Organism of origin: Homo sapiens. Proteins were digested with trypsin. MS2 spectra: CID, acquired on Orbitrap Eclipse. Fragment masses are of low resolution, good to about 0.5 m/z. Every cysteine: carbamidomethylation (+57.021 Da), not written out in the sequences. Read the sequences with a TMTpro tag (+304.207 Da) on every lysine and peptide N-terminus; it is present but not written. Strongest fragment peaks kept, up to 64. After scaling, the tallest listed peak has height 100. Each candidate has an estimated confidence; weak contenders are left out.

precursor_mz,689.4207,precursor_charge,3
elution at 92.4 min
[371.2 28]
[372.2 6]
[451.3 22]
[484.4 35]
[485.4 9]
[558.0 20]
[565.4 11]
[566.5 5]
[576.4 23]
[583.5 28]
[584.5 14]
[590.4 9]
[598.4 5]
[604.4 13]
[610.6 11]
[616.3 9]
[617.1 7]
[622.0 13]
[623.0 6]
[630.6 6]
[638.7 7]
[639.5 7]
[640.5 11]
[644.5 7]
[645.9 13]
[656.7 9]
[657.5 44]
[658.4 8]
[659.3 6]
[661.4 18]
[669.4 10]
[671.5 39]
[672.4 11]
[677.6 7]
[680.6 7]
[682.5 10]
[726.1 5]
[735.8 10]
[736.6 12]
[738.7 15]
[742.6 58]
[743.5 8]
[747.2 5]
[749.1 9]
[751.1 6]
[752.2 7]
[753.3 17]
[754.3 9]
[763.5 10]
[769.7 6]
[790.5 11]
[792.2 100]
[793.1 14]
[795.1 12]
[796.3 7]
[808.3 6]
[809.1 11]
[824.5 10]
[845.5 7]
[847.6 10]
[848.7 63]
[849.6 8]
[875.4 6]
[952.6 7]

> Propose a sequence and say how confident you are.
SLVWGPGLQAAVVLPVR
P(correct): 0.99
Could also be: n/a

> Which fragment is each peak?
371.2 -> y3 | 484.4 -> y4 | 583.5 -> y5 | 682.5 -> y6 | 753.3 -> y7 | 824.5 -> y8 | 952.6 -> y9 | 610.6 -> y12^2 | 604.4 -> b3 | 790.5 -> b4 | 847.6 -> b5 | 558.0 -> b8^2 | 622.0 -> b9^2 | 657.5 -> b10^2 | 742.6 -> b12^2 | 792.2 -> b13^2 | 848.7 -> b14^2 | 565.4 -> y5-H2O | 736.6 -> y7-NH3 | 576.4 -> a3 | 372.2 -> y3 13C | 485.4 -> y4 13C | 584.5 -> y5 13C | 754.3 -> y7 13C

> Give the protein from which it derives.
Protein O-glucosyltransferase 3 (POGLUT3, Q7Z4H8), residues 32 to 48.

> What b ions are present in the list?
b3, b4, b5, b8, b9, b10, b12, b13 and b14.